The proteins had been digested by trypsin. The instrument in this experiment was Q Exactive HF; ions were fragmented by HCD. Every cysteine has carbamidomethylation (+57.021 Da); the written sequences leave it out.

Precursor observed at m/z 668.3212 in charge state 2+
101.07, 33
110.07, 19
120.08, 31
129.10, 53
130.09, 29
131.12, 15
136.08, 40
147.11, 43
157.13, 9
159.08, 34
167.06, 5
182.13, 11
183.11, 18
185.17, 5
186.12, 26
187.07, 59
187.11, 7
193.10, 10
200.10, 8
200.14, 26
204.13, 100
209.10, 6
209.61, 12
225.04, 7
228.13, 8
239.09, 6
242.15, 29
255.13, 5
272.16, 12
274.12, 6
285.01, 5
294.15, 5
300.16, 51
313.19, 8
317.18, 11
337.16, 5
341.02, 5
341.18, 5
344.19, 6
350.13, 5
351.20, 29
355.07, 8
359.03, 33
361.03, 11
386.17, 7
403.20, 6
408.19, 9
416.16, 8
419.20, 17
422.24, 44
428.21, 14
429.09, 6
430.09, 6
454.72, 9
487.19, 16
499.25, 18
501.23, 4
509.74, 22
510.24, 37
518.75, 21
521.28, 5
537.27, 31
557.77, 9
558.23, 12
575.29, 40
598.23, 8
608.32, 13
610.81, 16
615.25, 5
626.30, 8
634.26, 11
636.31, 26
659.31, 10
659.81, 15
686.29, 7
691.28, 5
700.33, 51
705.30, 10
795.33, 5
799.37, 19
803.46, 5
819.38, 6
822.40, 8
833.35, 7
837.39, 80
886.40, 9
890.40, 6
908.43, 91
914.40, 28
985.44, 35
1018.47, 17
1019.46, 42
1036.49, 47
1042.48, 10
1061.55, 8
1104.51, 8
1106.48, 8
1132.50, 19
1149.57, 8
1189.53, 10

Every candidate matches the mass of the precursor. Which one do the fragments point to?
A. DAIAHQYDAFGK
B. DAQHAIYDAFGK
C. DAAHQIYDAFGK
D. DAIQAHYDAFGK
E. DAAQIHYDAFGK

D fits best. Count the b and y ions that match: 19 for A, 16 for B, 16 for C, 25 for D and 20 for E.

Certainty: 0.99
What each peak is: 101.07 is Imm-Q, 110.07 is Imm-H, 120.08 is Imm-F, 129.10 is y1-H2O, 130.09 is y1-NH3, 136.08 is Imm-Y, 147.11 is y1, 159.08 is a2, 186.12 is y2-H2O, 187.07 is b2, 187.11 is y2-NH3, 200.10 is internal-QA, 204.13 is y2, 209.10 is internal-AH, 242.15 is internal-IQ, 272.16 is a3, 300.16 is b3, 313.19 is internal-AIQ, 337.16 is internal-QAH, 350.13 is internal-YDA, 351.20 is y3, 416.16 is internal-HYD, 419.20 is y7^2, 422.24 is y4, 428.21 is b4, 454.72 is y8^2, 487.19 is internal-AHYD, 499.25 is b5, 509.74 is y9-H2O^2, 510.24 is y9-NH3^2, 518.75 is y9^2, 537.27 is y5, 575.29 is y10^2, 608.32 is a6, 610.81 is y11^2, 636.31 is b6, 659.31 is precursor-H2O^2, 659.81 is precursor-NH3^2, 700.33 is y6, 799.37 is b7, 819.38 is y7-H2O, 837.39 is y7, 908.43 is y8, 914.40 is b8, 985.44 is b9, 1018.47 is y9-H2O, 1019.46 is y9-NH3, 1036.49 is y9, 1104.51 is a10, 1132.50 is b10, 1149.57 is y10, 1189.53 is b11
Further peaks fit a co-eluting peptide: QVGYSYDINM(+15.99)K, charge 2, m/z 667.31; its peaks: 228.13 is b2, 294.15 is y2, 408.19 is y3, 521.28 is y4, 886.40 is y7, 1106.48 is y9